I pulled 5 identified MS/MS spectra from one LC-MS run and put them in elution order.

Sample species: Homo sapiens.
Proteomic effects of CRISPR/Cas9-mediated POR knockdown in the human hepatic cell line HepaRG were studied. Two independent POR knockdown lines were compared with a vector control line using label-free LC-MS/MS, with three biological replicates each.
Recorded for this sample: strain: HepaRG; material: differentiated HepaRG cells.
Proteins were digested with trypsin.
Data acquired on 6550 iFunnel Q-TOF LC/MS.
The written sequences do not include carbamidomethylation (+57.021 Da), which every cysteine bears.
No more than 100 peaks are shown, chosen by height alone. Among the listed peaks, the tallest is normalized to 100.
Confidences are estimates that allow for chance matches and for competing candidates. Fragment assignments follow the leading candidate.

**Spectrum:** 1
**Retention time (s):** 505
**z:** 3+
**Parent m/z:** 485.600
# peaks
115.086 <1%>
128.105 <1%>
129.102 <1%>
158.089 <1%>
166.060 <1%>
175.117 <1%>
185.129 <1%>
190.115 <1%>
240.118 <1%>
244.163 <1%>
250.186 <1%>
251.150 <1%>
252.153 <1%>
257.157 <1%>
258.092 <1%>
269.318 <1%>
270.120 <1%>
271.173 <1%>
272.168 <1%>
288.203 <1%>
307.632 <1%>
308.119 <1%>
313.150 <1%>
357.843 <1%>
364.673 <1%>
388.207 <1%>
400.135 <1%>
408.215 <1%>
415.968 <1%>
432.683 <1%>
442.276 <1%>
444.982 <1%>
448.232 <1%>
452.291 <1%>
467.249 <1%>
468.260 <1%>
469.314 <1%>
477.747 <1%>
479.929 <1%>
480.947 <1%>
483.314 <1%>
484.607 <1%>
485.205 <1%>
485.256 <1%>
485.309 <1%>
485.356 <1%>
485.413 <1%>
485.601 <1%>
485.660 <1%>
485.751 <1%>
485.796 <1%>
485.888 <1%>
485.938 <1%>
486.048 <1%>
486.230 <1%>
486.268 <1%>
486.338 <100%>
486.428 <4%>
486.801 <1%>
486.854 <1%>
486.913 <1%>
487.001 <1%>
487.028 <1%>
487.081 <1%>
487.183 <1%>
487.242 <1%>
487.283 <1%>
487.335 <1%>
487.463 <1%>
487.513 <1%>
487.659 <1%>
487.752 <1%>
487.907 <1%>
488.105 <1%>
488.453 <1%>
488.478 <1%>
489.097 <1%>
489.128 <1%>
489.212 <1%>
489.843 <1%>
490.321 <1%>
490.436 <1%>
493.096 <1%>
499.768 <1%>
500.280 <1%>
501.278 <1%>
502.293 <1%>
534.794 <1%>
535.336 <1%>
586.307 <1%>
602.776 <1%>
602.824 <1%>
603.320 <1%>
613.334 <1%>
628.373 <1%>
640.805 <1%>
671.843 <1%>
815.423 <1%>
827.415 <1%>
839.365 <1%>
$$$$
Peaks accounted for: 175.117 y1, 500.280 y4, 628.373 y5, 602.824 y10++, 251.150 b2, 388.207 b3, 364.673 b6++, 827.415 b7, 158.089 y1-NH3, 468.260 y8-NH3++, 307.632 b5-NH3++, 479.929 parent-NH3+++, 485.601 parent+++, 252.153 b2 M+1, 501.278 y4 M+1, 603.320 y10++ M+1
Best match: IHHDQPVKPLDR - 0.99
Molecular formula: C64H103N21O18; Monoisotopic mass: 1453.7790 Da

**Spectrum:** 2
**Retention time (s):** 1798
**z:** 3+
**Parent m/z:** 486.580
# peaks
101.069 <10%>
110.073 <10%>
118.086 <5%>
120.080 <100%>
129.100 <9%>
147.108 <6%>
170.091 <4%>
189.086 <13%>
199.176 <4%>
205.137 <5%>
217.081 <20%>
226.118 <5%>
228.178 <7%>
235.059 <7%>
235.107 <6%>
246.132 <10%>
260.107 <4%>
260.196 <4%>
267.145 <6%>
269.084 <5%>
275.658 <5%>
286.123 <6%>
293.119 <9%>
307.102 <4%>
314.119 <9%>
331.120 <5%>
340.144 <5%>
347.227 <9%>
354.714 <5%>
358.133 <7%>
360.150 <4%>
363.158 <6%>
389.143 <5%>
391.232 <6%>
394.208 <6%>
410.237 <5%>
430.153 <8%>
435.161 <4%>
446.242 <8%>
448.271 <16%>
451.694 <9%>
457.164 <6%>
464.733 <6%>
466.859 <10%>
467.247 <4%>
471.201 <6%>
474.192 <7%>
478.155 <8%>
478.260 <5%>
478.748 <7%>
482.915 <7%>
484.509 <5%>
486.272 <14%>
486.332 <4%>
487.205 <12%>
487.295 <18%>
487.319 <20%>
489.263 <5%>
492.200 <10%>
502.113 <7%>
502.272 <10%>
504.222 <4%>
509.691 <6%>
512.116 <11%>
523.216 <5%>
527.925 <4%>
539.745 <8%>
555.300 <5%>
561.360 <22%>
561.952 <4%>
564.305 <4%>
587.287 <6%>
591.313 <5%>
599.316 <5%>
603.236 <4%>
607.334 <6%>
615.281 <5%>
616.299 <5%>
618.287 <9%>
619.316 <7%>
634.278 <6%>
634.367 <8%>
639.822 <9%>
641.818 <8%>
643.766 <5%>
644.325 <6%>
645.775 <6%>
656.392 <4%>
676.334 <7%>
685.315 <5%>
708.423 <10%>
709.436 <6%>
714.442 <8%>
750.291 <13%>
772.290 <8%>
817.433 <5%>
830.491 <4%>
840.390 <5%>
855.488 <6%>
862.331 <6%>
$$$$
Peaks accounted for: 347.227 y3, 448.271 y4, 561.360 y5, 708.423 y6, 354.714 y6++, 855.488 y7, 564.305 y10++, 217.081 b2, 331.120 b3, 603.236 b6, 750.291 b7, 129.100 y1-H2O, 555.300 y10-H2O++, 457.164 b5-H2O, 189.086 a2, 360.150 internal TNGS, 101.069 Q immonium, 120.080 F immonium
Best match: DTNGSQFFITTVK - 0.99
Molecular formula: C65H100N16O22; Monoisotopic mass: 1456.7198 Da

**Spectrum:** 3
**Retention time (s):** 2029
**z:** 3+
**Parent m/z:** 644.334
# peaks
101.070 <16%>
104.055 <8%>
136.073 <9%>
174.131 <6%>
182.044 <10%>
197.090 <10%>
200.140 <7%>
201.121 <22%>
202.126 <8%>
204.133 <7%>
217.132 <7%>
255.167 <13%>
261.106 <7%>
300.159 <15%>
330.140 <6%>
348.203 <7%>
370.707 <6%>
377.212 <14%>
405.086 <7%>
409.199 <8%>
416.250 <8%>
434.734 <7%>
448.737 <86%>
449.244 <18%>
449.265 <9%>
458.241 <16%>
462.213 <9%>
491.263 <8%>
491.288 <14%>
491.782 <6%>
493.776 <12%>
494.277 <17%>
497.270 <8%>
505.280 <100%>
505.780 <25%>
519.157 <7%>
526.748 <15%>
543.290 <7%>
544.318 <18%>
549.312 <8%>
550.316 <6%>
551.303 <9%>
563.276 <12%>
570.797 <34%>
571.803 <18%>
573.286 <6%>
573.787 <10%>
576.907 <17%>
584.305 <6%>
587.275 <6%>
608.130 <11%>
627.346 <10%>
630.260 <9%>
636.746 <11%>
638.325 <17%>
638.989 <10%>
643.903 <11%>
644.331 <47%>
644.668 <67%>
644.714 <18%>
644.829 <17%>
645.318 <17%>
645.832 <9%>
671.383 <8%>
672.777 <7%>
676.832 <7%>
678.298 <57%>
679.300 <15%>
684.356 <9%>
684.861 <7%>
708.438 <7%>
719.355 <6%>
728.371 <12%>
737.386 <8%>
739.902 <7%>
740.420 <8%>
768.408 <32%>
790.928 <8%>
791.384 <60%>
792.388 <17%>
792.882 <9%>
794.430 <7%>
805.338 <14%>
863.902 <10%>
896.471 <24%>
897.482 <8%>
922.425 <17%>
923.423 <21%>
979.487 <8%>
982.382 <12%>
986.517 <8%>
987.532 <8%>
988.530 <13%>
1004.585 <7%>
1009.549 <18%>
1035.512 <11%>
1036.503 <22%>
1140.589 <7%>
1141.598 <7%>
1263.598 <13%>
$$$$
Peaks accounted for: 563.276 y5, 678.298 y6, 791.384 y7, 922.425 y8, 1035.512 y9, 768.408 b6, 896.471 b7, 448.737 b7++, 1009.549 b8, 505.280 b8++, 1140.589 b9, 570.797 b9++, 627.346 b10++, 728.371 b12++, 573.286 y10-H2O++, 740.420 a6, 638.325 parent-H2O+++, 644.331 parent+++, 330.140 internal SQN, 101.070 Q immonium, 104.055 M immonium, 505.780 b8++ M+1, 644.668 parent+++ M+1, 679.300 y6 M+1, 792.388 y7 M+1, 897.482 b7 M+1, 1141.598 b9 M+1
Best match: HRVDFLQLMIDSQNSK - 0.90
Molecular formula: C83H135N25O26S; Monoisotopic mass: 1929.9731 Da

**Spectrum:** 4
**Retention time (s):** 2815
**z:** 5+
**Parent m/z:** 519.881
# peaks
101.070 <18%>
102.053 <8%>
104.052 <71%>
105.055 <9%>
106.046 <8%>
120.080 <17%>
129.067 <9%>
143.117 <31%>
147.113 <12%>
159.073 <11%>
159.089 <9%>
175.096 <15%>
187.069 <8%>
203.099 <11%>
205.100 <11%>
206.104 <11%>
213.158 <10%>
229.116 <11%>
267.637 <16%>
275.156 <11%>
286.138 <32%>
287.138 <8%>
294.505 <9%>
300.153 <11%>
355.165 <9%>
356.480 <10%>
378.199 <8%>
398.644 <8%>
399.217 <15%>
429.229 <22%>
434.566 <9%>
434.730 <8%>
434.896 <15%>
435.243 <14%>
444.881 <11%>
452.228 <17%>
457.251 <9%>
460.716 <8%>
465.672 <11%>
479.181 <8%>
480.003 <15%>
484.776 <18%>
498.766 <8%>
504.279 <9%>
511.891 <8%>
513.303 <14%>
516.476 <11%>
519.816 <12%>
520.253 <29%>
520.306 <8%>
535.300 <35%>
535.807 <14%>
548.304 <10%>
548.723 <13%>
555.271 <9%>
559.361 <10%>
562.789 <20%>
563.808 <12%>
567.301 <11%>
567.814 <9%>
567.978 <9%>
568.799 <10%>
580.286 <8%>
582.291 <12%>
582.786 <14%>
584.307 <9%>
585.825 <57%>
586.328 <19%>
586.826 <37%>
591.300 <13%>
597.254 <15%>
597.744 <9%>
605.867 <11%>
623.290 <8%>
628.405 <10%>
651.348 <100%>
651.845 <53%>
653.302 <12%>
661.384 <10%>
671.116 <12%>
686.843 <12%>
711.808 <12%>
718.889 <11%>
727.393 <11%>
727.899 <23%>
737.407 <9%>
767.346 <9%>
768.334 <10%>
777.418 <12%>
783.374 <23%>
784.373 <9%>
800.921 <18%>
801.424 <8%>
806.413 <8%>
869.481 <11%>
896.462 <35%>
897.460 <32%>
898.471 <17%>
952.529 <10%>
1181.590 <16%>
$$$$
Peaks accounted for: 147.113 y1, 548.304 y5, 661.384 y6, 869.481 y8, 435.243 y8++, 484.776 y9++, 535.300 y10++, 585.825 y11++, 651.348 y12++, 434.566 y12+++, 800.921 y15++, 567.301 y16+++, 213.158 b2, 783.374 b7, 896.462 b8, 562.789 b10++, 1181.590 b11, 591.300 b11++, 727.393 y14-H2O++, 355.165 b6-NH3++, 582.291 b11-H2O++, 582.786 b11-NH3++, 516.476 parent-NH3^5, 187.069 internal EG, 229.116 internal VE, 286.138 internal VEG, 300.153 internal EGL, 101.070 Q immonium, 102.053 E immonium, 104.052 M immonium, 120.080 F immonium, 105.055 M immonium M+1, 586.328 y11++ M+1, 651.845 y12++ M+1, 784.373 b7 M+1, 801.424 y15++ M+1, 897.460 b8 M+1, 898.471 b8 M+2
Best match: VIHDNFGIVEGLMTTVHAITATQK - 0.90
Molecular formula: C115H187N31O35S; Monoisotopic mass: 2594.3527 Da

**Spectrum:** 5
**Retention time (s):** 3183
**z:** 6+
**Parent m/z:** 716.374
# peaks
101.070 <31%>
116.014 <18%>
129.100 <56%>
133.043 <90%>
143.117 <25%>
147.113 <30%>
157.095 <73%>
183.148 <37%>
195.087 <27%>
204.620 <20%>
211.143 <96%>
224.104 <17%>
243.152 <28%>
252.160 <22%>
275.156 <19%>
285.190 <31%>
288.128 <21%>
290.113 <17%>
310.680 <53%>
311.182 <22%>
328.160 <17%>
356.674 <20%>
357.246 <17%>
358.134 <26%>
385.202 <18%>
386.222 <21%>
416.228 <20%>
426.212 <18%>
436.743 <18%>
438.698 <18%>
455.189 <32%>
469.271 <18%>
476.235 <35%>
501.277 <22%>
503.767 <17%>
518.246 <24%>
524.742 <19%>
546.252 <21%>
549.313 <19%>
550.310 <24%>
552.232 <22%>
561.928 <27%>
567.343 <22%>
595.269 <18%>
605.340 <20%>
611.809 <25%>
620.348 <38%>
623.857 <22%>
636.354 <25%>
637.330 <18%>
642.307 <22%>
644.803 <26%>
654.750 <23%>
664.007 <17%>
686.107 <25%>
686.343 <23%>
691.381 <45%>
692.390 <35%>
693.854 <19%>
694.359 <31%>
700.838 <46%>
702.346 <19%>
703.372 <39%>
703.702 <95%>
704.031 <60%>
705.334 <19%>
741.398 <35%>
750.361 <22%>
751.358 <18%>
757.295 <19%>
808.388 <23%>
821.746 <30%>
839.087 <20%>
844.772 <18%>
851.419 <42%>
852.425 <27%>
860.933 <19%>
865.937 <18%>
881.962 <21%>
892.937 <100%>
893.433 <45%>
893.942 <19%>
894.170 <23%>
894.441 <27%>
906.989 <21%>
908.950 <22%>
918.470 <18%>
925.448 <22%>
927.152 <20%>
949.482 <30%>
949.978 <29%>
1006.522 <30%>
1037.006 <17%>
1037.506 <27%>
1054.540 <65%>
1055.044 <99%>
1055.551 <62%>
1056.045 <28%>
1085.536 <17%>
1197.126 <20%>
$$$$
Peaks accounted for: 147.113 y1, 1085.536 y8, 700.838 y10++, 750.361 y11++, 892.937 y14++, 949.482 y15++, 1054.540 y17++, 703.372 y17+++, 195.087 b2, 549.313 b5, 275.156 b5++, 620.348 b6, 310.680 b6++, 691.381 b7, 851.419 b8, 426.212 b8++, 1037.006 b20++, 129.100 y1-H2O, 644.803 b12-NH3++, 358.134 internal NQD, 455.189 internal PNQD, 101.070 Q immonium, 133.043 C(cam) immonium, 311.182 b6++ M+1, 692.390 b7 M+1, 703.702 y17+++ M+1, 704.031 y17+++ M+2, 852.425 b8 M+1, 893.433 y14++ M+1, 893.942 y14++ M+2, 894.441 y14++ M+3, 949.978 y15++ M+1, 1037.506 b20++ M+1, 1055.044 y17++ M+1, 1055.551 y17++ M+2, 1056.045 y17++ M+3
Best match: GHLQIAACPNQDPLQGTTGLIPLLGIDVWEHAYYLQYK - 0.90
Molecular formula: C197H298N50O56S; Monoisotopic mass: 4292.1728 Da